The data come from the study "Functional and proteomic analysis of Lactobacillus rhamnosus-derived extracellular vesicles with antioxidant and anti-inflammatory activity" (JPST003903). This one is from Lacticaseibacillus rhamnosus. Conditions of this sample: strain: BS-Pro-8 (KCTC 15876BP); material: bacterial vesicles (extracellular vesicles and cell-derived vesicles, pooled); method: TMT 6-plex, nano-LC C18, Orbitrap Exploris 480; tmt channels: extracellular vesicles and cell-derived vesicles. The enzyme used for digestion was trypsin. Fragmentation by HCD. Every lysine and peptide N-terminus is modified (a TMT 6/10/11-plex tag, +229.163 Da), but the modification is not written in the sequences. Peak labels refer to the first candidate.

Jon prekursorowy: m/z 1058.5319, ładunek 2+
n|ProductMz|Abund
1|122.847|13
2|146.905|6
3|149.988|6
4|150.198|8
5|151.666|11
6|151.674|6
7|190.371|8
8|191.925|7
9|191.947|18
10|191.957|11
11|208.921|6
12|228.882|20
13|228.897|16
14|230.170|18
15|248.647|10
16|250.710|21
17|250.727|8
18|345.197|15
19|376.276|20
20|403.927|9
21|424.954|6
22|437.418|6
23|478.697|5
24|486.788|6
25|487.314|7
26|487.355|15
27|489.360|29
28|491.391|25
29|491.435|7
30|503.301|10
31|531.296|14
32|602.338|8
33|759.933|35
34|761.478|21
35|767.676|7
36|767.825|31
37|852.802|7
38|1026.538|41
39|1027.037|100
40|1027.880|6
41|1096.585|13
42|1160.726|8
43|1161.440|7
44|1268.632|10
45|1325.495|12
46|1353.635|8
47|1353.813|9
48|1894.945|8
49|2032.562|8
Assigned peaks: 376.276: y1; 489.360: y2; 1096.585: y7; 1268.632: y9; 345.197: b1; 531.296: b3; 602.338: b4; 503.301: a3; 1026.538: parent-CH4SO²⁺; 230.170: cleaved tag
What it could be:
1. DSVAM[+15.9949]VGDNYNTDIK 0.99
Mods: oxidation on M5; Precursor error: -3.2 ppm; Matched intensity: 25%; Measured neutral mass: 2115.049 Da